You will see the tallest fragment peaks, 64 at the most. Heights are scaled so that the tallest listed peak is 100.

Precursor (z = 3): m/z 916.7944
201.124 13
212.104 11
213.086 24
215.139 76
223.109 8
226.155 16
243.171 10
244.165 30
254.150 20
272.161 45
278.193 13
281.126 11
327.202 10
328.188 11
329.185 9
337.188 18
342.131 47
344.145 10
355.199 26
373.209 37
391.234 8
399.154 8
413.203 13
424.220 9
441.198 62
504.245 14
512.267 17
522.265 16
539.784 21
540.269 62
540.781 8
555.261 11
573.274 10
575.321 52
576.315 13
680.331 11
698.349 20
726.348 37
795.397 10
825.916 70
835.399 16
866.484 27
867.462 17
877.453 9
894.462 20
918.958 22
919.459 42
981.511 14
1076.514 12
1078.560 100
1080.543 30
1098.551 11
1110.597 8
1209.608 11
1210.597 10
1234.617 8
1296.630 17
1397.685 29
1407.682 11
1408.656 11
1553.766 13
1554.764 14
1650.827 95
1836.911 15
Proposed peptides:
- TLGTPDEVVWPGVTSMPDYKPSFPK (99%)
Modifications: none
Intensity explained: 79%
Bonds covered: 15 of 24
From protein: Cyclin-dependent kinase 2 (CDK2, P24941)
Position in protein: 218-242
Residues the ladder does not order: T1-L2, P5-V9, G12-V13, Y19-K20, P21-S22, P24-K25
What each peak is: y9 at 1078.56 | y15 at 1650.83 | b2 at 215.14 | y15(2+) at 825.92 | PDEVV internal at 540.27 | PDEV internal at 441.20 | y5 at 575.32 | PDE internal at 342.13 | b3 at 272.16 | y16(2+) M+1 at 919.46 | PDEVVW internal at 726.35 | b4 at 373.21 | y2 at 244.17 | b10-H2O at 1080.54 | y12 at 1397.69 | y7 at 866.48 | b4-H2O at 355.20 | PD internal at 213.09 | y16(2+) at 918.96 | y9(2+) at 539.78 | b9-H2O at 894.46 | b3-H2O at 254.15 | y11 at 1296.63 | y2-H2O at 226.16 | y16 at 1836.91 | y8 at 981.51 | y14 M+1 at 1554.76 | PDYK internal at 504.25 | y14 at 1553.77 | VT internal at 201.12 | y10 at 1209.61 | EVV internal at 328.19 | b10 at 1098.55 | PGVTSM internal at 573.27 | b8-H2O at 795.40 | DEV internal at 344.15 | b12-H2O at 1234.62 | y3 at 391.23

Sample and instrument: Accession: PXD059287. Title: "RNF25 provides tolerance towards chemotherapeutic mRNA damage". The sample was taken from Homo sapiens. Proteins were cut into peptides with trypsin. The spectra come from Q Exactive Plus, and fragmentation was by HCD.